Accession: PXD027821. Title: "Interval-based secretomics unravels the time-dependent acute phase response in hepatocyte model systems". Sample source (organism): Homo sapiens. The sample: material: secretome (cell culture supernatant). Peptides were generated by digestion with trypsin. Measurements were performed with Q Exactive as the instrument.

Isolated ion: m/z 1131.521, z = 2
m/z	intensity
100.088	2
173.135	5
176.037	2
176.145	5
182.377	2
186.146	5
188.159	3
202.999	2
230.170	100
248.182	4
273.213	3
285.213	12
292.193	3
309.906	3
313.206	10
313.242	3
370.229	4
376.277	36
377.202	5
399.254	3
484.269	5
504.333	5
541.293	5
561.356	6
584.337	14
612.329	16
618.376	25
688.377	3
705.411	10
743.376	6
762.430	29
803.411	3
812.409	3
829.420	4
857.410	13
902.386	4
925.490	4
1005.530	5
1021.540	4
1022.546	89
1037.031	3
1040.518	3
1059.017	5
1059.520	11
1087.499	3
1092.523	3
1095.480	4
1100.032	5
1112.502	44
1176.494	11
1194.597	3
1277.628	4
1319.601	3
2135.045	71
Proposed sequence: (tmt)-M(ox)GGGGAM(ox)NMGDPYGSGGQK(tmt) (tentative); else (tmt)-M(ox)GGGGAMNM(ox)GDPYGSGGQK(tmt) (tentative); else (tmt)-MGGGGAM(ox)NM(ox)GDPYGSGGQK(tmt) (speculative)
Protein's organism: Homo sapiens
Peak labels, taking the likeliest candidate:
230.170	tag ion
370.229	b2-CH4SO
376.277	y1
377.202	b1
484.269	b4-CH4SO
504.333	y2
541.293	b5-CH4SO
561.356	y3
612.329	b6-CH4SO
618.376	y4
688.377	y5-NH3
705.411	y5
762.430	y6
925.490	y7
1005.530	y8-NH3
1022.546	y8
1176.494	b11-CH4SO
1194.597	y10